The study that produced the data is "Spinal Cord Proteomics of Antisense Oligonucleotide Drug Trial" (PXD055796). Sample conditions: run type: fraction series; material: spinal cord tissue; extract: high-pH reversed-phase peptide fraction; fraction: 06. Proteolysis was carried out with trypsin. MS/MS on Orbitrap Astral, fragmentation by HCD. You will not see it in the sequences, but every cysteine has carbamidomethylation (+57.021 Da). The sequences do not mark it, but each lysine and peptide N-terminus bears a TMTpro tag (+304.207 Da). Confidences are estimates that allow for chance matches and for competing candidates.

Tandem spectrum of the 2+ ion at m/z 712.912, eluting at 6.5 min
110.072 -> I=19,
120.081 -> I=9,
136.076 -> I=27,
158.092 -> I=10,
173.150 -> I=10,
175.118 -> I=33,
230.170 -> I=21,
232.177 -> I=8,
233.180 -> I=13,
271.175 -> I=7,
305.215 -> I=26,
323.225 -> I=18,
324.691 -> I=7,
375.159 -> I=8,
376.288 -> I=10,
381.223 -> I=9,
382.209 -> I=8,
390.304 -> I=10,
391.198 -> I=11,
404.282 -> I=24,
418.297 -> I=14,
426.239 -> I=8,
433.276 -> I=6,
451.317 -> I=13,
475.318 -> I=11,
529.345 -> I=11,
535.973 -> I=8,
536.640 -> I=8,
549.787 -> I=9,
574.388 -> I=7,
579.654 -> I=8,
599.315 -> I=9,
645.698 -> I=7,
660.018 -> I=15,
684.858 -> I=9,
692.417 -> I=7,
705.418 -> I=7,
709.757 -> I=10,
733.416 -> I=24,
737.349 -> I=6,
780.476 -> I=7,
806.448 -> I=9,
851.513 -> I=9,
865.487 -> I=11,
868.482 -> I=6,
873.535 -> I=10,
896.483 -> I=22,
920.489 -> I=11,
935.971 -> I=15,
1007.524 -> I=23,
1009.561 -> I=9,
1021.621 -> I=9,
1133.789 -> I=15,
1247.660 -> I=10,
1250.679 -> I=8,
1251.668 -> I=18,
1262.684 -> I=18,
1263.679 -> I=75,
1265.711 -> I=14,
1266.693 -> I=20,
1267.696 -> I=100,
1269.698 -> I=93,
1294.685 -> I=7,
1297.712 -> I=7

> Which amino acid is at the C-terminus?
R, arginine.

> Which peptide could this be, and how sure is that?
- LSNNYLQIR - 0.99

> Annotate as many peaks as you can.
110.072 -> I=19 ?,
120.081 -> I=9 ?,
136.076 -> I=27 imm. Y,
158.092 -> I=10 y1-17,
173.150 -> I=10 ?,
175.118 -> I=33 y1,
230.170 -> I=21 ?,
232.177 -> I=8 ?,
233.180 -> I=13 ?,
271.175 -> I=7 y2-17,
305.215 -> I=26 whole tag,
323.225 -> I=18 ?,
324.691 -> I=7 ?,
375.159 -> I=8 ?,
376.288 -> I=10 ?,
381.223 -> I=9 ?,
382.209 -> I=8 ?,
390.304 -> I=10 a1,
391.198 -> I=11 internal NYL,
404.282 -> I=24 ?,
418.297 -> I=14 b1,
426.239 -> I=8 ?,
433.276 -> I=6 ?,
451.317 -> I=13 ?,
475.318 -> I=11 ?,
529.345 -> I=11 y4,
535.973 -> I=8 ?,
536.640 -> I=8 ?,
549.787 -> I=9 ?,
574.388 -> I=7 ?,
579.654 -> I=8 ?,
599.315 -> I=9 ?,
645.698 -> I=7 ?,
660.018 -> I=15 ?,
684.858 -> I=9 ?,
692.417 -> I=7 ?,
705.418 -> I=7 a4,
709.757 -> I=10 ?,
733.416 -> I=24 b4,
737.349 -> I=6 ?,
780.476 -> I=7 ?,
806.448 -> I=9 y6,
851.513 -> I=9 ?,
865.487 -> I=11 ?,
868.482 -> I=6 a5,
873.535 -> I=10 ?,
896.483 -> I=22 b5,
920.489 -> I=11 y7,
935.971 -> I=15 ?,
1007.524 -> I=23 y8,
1009.561 -> I=9 b6,
1021.621 -> I=9 ?,
1133.789 -> I=15 ?,
1247.660 -> I=10 ?,
1250.679 -> I=8 ?,
1251.668 -> I=18 ?,
1262.684 -> I=18 ?,
1263.679 -> I=75 ?,
1265.711 -> I=14 ?,
1266.693 -> I=20 ?,
1267.696 -> I=100 ?,
1269.698 -> I=93 ?,
1294.685 -> I=7 ?,
1297.712 -> I=7 ?